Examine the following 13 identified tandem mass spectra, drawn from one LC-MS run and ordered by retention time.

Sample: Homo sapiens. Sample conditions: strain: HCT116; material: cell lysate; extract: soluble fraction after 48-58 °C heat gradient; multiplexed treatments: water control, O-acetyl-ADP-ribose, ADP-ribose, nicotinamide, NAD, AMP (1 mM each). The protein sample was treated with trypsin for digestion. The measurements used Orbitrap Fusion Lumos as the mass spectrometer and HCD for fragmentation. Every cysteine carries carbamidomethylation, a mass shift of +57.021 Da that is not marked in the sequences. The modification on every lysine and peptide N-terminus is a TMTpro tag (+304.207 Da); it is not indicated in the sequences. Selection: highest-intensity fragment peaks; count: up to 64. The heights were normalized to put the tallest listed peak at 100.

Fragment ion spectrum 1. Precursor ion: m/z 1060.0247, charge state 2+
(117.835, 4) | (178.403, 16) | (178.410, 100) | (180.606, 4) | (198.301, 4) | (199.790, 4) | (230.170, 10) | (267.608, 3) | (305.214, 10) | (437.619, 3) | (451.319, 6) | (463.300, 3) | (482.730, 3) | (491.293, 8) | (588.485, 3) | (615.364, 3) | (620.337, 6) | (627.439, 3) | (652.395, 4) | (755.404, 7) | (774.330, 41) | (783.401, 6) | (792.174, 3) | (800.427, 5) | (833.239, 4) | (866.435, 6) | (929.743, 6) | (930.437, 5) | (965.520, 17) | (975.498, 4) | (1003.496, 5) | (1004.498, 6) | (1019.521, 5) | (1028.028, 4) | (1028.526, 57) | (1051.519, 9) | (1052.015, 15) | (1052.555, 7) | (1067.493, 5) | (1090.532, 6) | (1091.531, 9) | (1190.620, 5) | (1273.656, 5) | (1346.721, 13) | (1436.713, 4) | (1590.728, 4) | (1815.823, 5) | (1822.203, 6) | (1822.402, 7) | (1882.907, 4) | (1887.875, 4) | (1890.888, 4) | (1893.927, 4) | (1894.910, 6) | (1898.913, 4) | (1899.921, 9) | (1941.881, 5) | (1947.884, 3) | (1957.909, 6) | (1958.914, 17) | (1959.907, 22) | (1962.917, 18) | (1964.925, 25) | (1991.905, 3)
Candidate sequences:
1. WEYM[Oxidation]HSPSENSK (prob. 0.90)
PTMs: oxidation on M4
Backbone bonds with an ion: 8 of 11
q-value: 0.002
Protein's organism: Homo sapiens
Measured neutral mass: 2118.035 Da
Identified fragments:
965.520  y(6)
1052.015  precursor-NH3++ isotope
305.214  intact tag
1051.519  precursor-NH3++
491.293  b(1)
1052.555  y(7)
755.404  a(3)
451.319  y(1)
783.401  b(3)
620.337  b(2)
1090.532  b(6)-CH4SO
866.435  b(4)-CH4SO
1004.498  b(5)-CH4SO isotope
1067.493  b(5)
1003.496  b(5)-CH4SO
930.437  b(4)
1028.028  precursor-CH4SO++
652.395  y(3)
463.300  a(1)

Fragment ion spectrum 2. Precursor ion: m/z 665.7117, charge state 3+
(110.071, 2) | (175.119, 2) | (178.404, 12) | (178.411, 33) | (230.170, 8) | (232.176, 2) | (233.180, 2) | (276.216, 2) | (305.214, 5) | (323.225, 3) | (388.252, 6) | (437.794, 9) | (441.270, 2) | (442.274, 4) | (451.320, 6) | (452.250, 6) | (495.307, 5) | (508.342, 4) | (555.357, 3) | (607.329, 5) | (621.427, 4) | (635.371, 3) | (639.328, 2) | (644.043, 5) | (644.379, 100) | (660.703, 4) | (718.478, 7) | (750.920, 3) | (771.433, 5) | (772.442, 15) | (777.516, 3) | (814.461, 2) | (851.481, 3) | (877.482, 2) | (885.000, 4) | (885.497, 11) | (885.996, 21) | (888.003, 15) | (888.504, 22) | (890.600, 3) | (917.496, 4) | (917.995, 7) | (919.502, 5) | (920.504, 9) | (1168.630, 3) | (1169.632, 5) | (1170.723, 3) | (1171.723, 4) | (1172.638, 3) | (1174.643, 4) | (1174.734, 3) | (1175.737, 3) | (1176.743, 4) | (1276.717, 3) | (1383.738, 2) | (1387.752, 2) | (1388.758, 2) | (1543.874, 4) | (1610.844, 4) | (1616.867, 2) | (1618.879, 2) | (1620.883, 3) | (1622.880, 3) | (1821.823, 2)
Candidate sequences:
1. M[Oxidation]PAVGTEDRPLGK (prob. 0.90)
PTMs: oxidation on M1
Backbone bonds with an ion: 9 of 12
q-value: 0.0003
Protein's organism: Homo sapiens
Measured neutral mass: 1994.113 Da
Identified fragments:
644.379  precursor-CH4SO+++
772.442  y(12)++
437.794  y(5)++
718.478  y(4)
451.320  y(1)
452.250  b(1)
305.214  intact tag
495.307  y(6)++
1543.874  y(12)
508.342  y(2)
621.427  y(3)
1276.717  y(9)
639.328  b(9)++
877.482  b(6)

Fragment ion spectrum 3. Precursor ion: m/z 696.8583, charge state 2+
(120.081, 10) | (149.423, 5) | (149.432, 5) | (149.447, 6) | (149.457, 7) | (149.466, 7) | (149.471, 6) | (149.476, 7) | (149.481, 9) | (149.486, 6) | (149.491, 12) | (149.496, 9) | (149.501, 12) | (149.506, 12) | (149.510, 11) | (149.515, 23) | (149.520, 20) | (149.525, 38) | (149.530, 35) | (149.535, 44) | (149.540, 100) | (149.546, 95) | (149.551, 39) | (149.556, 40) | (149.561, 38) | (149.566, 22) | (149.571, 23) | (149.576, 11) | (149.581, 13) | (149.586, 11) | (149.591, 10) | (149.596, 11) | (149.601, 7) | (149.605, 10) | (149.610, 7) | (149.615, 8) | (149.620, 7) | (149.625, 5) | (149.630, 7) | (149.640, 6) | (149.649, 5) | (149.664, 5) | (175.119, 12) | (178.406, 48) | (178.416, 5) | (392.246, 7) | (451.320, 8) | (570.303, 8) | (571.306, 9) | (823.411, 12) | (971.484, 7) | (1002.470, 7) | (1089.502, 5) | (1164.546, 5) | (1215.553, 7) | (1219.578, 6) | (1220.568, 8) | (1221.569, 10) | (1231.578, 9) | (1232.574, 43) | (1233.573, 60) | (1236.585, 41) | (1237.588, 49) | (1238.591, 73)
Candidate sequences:
1. SSGGTEFFTR (prob. 0.90)
PTMs: only the fixed ones
Backbone bonds with an ion: 3 of 9
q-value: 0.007
Protein's organism: Homo sapiens
Measured neutral mass: 1391.702 Da
Identified fragments:
823.411  b(6)
175.119  y(1)
120.081  imm(F)
570.303  y(4)
392.246  b(1)

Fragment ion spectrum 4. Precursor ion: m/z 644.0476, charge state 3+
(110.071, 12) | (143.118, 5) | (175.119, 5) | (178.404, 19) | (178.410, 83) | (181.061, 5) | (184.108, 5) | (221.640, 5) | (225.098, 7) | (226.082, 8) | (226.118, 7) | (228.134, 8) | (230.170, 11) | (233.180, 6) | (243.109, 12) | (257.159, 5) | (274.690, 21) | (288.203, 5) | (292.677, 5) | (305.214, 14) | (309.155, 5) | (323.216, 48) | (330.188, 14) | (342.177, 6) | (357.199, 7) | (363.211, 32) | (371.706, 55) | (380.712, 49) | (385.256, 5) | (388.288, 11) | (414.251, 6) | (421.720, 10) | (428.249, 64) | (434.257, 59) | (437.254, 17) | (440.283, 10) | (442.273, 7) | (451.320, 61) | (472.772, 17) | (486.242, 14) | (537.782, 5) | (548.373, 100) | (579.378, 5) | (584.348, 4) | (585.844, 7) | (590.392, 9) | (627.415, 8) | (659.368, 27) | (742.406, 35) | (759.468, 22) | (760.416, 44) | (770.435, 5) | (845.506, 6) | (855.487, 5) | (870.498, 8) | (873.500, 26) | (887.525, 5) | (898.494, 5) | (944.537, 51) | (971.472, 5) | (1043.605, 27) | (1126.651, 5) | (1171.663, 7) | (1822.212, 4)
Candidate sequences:
1. EPQTLAVQNPPK (prob. 0.99)
PTMs: only the fixed ones
Backbone bonds with an ion: 10 of 11
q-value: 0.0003
Protein's organism: Homo sapiens
Measured neutral mass: 1929.121 Da
Identified fragments:
548.373  y(2)
451.320  y(1)
434.257  b(1)
944.537  b(6)
323.216  y(3)++
760.416  b(4)
742.406  b(4)-H2O
659.368  b(3)
1043.605  b(7)
873.500  b(5)
759.468  y(4)
274.690  y(2)++
305.214  intact tag
243.109  int. QN
228.134  int. VQ
627.415  y(3)-H2O
870.498  y(5)-NH3
1171.663  b(8)
226.118  int. PQ
342.177  int. VQN
845.506  a(5)
309.155  int. NPP
887.525  y(5)
855.487  b(5)-H2O

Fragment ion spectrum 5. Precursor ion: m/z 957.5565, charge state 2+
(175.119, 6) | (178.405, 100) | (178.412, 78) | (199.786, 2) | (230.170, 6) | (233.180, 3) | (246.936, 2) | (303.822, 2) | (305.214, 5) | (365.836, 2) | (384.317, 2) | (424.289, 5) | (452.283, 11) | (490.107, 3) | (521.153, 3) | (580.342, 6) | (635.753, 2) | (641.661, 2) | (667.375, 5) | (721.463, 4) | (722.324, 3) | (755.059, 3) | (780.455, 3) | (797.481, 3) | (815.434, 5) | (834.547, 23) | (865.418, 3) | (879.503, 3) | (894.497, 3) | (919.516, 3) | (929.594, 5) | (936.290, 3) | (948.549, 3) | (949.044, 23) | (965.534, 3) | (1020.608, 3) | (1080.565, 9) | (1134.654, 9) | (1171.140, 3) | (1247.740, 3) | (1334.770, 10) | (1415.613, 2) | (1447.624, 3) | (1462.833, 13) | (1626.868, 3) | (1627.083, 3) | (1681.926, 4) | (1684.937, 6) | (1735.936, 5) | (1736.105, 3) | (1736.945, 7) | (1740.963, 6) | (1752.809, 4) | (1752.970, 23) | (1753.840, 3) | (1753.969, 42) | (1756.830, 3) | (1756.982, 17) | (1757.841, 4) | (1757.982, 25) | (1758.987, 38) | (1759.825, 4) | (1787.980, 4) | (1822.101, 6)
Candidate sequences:
1. FQSLNADINKR (prob. 0.99)
PTMs: only the fixed ones
Backbone bonds with an ion: 9 of 10
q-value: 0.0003
Protein's organism: Homo sapiens
Measured neutral mass: 1913.098 Da
Identified fragments:
949.044  precursor-NH3++
834.547  y(4)
1462.833  y(10)
452.283  b(1)
1334.770  y(9)
1134.654  y(7)
1080.565  b(7)
580.342  b(2)
175.119  y(1)
667.375  b(3)
424.289  a(1)
305.214  intact tag
721.463  y(3)
894.497  b(5)
965.534  b(6)
948.549  precursor-H2O++
1247.740  y(8)
780.455  b(4)
1020.608  y(6)

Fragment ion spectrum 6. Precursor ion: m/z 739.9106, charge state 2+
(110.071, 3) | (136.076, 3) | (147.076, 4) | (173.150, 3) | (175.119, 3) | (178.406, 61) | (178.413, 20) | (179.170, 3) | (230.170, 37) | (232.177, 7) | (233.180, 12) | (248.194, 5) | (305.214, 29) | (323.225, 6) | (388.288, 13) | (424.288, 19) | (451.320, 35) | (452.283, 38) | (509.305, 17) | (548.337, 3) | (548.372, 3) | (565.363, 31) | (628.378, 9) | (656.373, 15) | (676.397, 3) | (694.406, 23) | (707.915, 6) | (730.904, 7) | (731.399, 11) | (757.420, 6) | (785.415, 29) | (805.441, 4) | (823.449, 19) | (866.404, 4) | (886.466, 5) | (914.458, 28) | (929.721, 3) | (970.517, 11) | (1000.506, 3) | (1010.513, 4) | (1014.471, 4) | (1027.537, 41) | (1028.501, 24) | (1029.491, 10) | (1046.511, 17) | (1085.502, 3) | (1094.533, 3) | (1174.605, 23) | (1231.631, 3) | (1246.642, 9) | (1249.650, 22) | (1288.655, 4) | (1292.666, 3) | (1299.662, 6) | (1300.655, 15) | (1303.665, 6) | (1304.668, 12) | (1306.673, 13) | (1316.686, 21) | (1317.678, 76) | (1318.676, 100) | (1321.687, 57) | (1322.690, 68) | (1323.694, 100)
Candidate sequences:
1. FGFEENK (prob. 0.99)
PTMs: only the fixed ones
Backbone bonds with an ion: 6 of 6
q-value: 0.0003
Measured neutral mass: 1477.807 Da
Identified fragments:
1027.537  y(6)
452.283  b(1)
451.320  y(1)
565.363  y(2)
305.214  intact tag
785.415  b(4)
914.458  b(5)
1028.501  b(6)
694.406  y(3)
424.288  a(1)
823.449  y(4)
509.305  b(2)
656.373  b(3)
970.517  y(5)
731.399  precursor-NH3++
628.378  a(3)
730.904  precursor-H2O++
757.420  a(4)
886.466  a(5)
1010.513  y(6)-NH3
805.441  y(4)-H2O
1000.506  a(6)
676.397  y(3)-H2O
548.337  y(2)-NH3

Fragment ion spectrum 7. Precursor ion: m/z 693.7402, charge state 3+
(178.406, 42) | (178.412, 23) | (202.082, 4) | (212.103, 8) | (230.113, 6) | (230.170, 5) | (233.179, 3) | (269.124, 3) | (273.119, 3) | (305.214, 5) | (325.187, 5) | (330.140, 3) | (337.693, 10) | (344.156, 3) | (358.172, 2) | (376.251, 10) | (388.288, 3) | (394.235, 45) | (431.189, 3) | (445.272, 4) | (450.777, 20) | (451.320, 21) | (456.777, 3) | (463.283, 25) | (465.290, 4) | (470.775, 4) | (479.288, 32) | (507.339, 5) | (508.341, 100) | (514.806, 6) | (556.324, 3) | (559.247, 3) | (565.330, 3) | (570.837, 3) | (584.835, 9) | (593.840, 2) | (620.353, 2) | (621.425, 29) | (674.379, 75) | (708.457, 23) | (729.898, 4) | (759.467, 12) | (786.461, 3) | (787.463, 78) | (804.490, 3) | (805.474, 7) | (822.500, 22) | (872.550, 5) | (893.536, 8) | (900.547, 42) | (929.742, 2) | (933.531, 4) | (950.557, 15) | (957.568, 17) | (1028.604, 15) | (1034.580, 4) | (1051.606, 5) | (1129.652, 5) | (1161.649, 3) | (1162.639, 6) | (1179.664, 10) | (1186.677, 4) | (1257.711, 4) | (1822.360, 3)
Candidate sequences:
1. ASPNLIGATGANSLGK (prob. 0.99)
PTMs: only the fixed ones
Backbone bonds with an ion: 14 of 15
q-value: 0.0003
Protein's organism: Homo sapiens
Measured neutral mass: 2078.199 Da
Identified fragments:
508.341  y(2)
787.463  b(5)
674.379  b(4)
900.547  b(6)
621.425  y(3)
463.283  b(2)
708.457  y(4)
822.500  y(5)
451.320  y(1)
957.568  b(7)
950.557  y(7)
1028.604  b(8)
759.467  a(5)
1179.664  y(10)
376.251  b(1)
893.536  y(6)
212.103  int. PN
805.474  y(5)-NH3
230.113  int. GAT
1162.639  y(10)-NH3
1051.606  y(8)
1129.652  b(9)
872.550  a(6)
325.187  int. PNL
305.214  intact tag
202.082  int. NS
1034.580  y(8)-NH3
445.272  b(2)-H2O
933.531  y(7)-NH3
1257.711  b(11)
1186.677  b(10)
804.490  y(5)-H2O
344.156  int. TGAN
330.140  int. GANS
273.119  int. ANS
1161.649  y(10)-H2O

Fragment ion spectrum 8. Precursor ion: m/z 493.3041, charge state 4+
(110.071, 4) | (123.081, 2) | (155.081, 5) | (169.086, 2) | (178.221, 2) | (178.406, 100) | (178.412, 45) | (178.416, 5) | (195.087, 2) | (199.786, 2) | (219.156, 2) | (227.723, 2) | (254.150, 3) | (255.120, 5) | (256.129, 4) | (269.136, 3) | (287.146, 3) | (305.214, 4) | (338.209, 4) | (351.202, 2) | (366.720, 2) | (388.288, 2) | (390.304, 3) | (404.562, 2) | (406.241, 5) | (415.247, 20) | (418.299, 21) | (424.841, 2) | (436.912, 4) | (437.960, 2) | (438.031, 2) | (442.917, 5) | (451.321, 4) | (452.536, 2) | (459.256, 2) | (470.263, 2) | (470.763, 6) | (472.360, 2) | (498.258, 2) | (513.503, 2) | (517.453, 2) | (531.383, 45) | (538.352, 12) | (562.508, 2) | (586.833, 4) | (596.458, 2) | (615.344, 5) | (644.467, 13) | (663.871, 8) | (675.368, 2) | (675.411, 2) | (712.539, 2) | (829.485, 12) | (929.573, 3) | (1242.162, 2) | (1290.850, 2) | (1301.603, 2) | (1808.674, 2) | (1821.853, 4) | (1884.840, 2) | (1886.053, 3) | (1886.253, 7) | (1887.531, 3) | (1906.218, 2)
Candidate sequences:
1. ILIPGTLEPGHSK (prob. 0.99)
PTMs: only the fixed ones
Backbone bonds with an ion: 10 of 12
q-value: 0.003
Protein's organism: Homo sapiens
Measured neutral mass: 1969.187 Da
Identified fragments:
531.383  b(2)
418.299  b(1)
415.247  y(5)++
644.467  b(3)
829.485  y(5)
538.352  y(2)
663.871  y(10)++
470.763  y(6)-H2O++
155.081  int. PG
615.344  y(9)++
442.917  y(10)+++
406.241  y(5)-H2O++
338.209  y(3)++
110.071  imm(H)
256.129  int. PGT
305.214  intact tag
586.833  y(8)++
451.321  y(1)
390.304  a(1)
675.411  y(3)
498.258  int. PGTLE
366.720  y(4)++
195.087  int. GH

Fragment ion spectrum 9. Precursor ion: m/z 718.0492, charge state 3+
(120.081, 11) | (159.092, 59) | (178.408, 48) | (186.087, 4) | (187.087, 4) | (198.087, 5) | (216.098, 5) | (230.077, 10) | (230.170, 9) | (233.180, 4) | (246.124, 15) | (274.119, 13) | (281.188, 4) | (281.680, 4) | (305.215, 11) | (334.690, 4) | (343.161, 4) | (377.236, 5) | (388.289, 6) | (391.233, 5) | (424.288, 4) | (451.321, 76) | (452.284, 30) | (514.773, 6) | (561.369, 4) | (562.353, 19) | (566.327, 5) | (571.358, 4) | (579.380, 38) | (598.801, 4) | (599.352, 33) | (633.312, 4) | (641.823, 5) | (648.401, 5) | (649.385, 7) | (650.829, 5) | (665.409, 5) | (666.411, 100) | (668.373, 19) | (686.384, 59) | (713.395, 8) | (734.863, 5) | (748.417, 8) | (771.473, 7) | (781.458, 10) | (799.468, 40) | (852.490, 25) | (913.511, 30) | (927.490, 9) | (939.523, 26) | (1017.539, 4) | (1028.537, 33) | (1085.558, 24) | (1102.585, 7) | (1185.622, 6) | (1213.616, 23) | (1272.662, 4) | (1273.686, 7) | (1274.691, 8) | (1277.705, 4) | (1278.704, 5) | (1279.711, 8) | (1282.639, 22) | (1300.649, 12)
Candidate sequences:
1. FFSLNDGQSWSQK (prob. 0.99)
PTMs: only the fixed ones
Backbone bonds with an ion: 12 of 12
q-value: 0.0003
Protein's organism: Homo sapiens
Measured neutral mass: 2151.126 Da
Identified fragments:
666.411  y(3)
451.321  y(1)
686.384  b(3)
159.092  imm(W)
799.468  b(4)
579.380  y(2)
599.352  b(2)
1028.537  b(6)
913.511  b(5)
452.284  b(1)
939.523  y(5)
852.490  y(4)
1085.558  b(7)
1213.616  b(8)
1282.639  b(9)-H2O
562.353  y(2)-NH3
668.373  b(3)-H2O
246.124  int. SW-CO
274.119  int. SW
1300.649  b(9)
305.215  intact tag
120.081  imm(F)
781.458  b(4)-H2O
230.077  int. ND
649.385  y(3)-NH3
771.473  a(4)
1185.622  a(8)
198.087  int. QS-H2O
648.401  y(3)-H2O
216.098  int. QS
424.288  a(1)
343.161  int. LND
571.358  a(2)
561.369  y(2)-H2O
186.087  int. GQ
281.680  y(2)-NH3++
1272.662  a(9)

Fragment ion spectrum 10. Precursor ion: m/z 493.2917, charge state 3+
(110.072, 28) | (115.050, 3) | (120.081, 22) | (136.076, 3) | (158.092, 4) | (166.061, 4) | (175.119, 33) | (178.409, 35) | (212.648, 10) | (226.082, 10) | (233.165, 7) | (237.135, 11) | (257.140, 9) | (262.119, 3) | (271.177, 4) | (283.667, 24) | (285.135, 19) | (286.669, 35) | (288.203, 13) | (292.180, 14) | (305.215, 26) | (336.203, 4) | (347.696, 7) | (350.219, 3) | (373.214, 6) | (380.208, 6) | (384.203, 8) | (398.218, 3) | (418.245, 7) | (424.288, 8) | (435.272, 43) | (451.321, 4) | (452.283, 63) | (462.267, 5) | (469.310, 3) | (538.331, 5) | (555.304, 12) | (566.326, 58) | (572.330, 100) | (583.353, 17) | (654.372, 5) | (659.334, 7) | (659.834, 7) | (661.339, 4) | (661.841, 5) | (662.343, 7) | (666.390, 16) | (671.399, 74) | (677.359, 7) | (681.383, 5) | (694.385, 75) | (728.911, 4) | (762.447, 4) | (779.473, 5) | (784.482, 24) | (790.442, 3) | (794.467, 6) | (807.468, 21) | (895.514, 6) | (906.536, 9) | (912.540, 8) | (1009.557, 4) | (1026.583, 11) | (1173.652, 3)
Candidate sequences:
1. FNQLVHFLR (prob. 0.99)
PTMs: only the fixed ones
Backbone bonds with an ion: 8 of 8
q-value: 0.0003
Protein's organism: Homo sapiens
Measured neutral mass: 1476.853 Da
Identified fragments:
572.330  y(4)
694.385  b(3)
671.399  y(5)
452.283  b(1)
566.326  b(2)
435.272  y(3)
286.669  y(4)++
175.119  y(1)
110.072  imm(H)
305.215  intact tag
784.482  y(6)
120.081  imm(F)
807.468  b(4)
285.135  int. HF
666.390  a(3)
288.203  y(2)
555.304  y(4)-NH3
1026.583  y(8)
237.135  int. VH
906.536  b(5)
257.140  int. HF-CO
424.288  a(1)
912.540  y(7)
384.203  int. VHF
677.359  b(3)-NH3
418.245  y(3)-NH3
895.514  y(7)-NH3
779.473  a(4)
538.331  a(2)
654.372  y(5)-NH3
158.092  y(1)-NH3
1009.557  y(8)-NH3
336.203  y(5)++
271.177  y(2)-NH3
398.218  int. HFL
790.442  b(4)-NH3
350.219  int. LVH

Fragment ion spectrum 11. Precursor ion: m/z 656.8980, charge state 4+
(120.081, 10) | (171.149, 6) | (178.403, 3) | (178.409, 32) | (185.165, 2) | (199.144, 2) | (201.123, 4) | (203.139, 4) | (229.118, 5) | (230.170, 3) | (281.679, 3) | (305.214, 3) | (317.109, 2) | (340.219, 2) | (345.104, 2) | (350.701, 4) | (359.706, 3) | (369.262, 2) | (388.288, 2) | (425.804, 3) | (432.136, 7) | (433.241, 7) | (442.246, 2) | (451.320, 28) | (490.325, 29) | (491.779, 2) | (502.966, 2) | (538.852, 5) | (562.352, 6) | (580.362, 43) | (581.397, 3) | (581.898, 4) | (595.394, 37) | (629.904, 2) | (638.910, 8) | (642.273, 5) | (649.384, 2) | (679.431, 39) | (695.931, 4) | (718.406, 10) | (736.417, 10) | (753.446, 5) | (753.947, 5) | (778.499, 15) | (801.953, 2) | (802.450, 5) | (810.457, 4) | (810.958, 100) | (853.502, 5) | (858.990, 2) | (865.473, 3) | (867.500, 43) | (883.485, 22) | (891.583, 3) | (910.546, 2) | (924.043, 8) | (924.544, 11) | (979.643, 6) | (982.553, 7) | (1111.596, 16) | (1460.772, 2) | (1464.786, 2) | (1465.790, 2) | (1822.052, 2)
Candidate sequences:
1. KLEPISNDDLLVVEK (prob. 0.99)
PTMs: only the fixed ones
Backbone bonds with an ion: 14 of 14
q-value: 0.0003
Protein's organism: Homo sapiens
Measured neutral mass: 2623.563 Da
Identified fragments:
810.958  b(9)++
867.500  b(10)++
580.362  y(2)
679.431  y(3)
595.394  b(5)++
490.325  b(3)++
451.320  y(1)
778.499  y(4)
924.544  b(11)++ isotope
718.406  y(10)++
924.043  b(11)++
638.910  b(6)++
432.136  int. SNDD
979.643  b(3)
562.352  y(2)-H2O
171.149  int. VV-CO
229.118  int. DL
753.947  b(8)++ isotope
538.852  b(4)++
753.446  b(8)++
802.450  b(9)-NH3++
642.273  int. PISNDD
695.931  b(7)++
201.123  int. IS
281.679  y(2)-H2O++
891.583  y(5)
425.804  b(2)++
305.214  intact tag
858.990  b(10)-NH3++
629.904  b(6)-H2O++
801.953  b(9)-H2O++
199.144  int. VV
369.262  b(1)++
345.104  int. NDD
340.219  y(3)++
317.109  int. SND

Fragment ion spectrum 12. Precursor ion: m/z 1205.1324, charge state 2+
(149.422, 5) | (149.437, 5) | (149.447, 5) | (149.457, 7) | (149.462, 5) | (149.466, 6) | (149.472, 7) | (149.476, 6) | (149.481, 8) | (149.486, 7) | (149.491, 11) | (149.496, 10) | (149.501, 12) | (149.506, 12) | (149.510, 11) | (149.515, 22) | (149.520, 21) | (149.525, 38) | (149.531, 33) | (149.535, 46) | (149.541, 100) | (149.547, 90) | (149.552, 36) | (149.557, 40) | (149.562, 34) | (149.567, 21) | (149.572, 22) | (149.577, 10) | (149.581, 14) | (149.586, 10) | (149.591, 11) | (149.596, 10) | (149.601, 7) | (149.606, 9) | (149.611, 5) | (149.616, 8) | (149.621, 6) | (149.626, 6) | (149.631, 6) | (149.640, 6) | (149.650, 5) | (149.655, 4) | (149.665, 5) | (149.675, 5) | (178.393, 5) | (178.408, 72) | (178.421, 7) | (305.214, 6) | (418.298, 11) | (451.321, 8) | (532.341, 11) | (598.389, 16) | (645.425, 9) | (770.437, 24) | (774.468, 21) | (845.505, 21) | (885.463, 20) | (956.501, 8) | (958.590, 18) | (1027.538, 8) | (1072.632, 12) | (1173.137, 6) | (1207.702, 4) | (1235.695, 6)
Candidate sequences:
1. LNLEAINYM[Oxidation]AADGDFK (prob. 0.99)
PTMs: oxidation on M9
Backbone bonds with an ion: 14 of 15
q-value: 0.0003
Protein's organism: Homo sapiens
Measured neutral mass: 2408.250 Da
Identified fragments:
770.437  y(4)
845.505  b(5)
774.468  b(4)
885.463  y(5)
958.590  b(6)
598.389  y(2)
1072.632  b(7)
418.298  b(1)
532.341  b(2)
645.425  b(3)
956.501  y(6)
451.321  y(1)
1027.538  y(7)
1173.137  precursor-CH4SO++
305.214  intact tag
1235.695  b(8)
1207.702  a(8)

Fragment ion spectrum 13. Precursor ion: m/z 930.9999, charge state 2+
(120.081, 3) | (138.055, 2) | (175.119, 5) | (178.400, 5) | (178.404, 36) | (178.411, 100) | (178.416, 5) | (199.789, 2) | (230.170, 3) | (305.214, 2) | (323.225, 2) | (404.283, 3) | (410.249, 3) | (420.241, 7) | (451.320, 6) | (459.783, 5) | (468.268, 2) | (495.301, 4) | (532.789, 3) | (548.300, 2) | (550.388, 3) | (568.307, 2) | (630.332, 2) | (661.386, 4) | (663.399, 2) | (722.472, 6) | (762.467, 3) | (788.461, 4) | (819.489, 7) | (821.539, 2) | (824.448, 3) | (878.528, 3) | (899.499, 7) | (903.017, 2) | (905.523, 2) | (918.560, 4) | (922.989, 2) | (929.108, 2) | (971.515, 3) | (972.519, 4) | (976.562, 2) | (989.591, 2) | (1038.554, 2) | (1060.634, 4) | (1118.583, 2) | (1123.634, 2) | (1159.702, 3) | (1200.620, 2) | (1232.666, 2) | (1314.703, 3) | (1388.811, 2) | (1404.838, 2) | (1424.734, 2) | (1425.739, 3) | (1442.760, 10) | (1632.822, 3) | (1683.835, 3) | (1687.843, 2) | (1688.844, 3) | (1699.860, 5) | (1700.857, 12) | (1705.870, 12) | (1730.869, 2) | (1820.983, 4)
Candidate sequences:
1. DQLYFFINNNIR (prob. 0.90)
PTMs: only the fixed ones
Backbone bonds with an ion: 8 of 11
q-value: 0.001
Protein's organism: Homo sapiens
Measured neutral mass: 1859.985 Da
Identified fragments:
420.241  b(1)
175.119  y(1)
661.386  b(3)
824.448  b(4)
1425.739  y(11)-NH3 isotope
971.515  b(5)
120.081  imm(F)
1200.620  y(9)
548.300  b(2)
1118.583  b(6)
305.214  intact tag
1424.734  y(11)-NH3
630.332  y(5)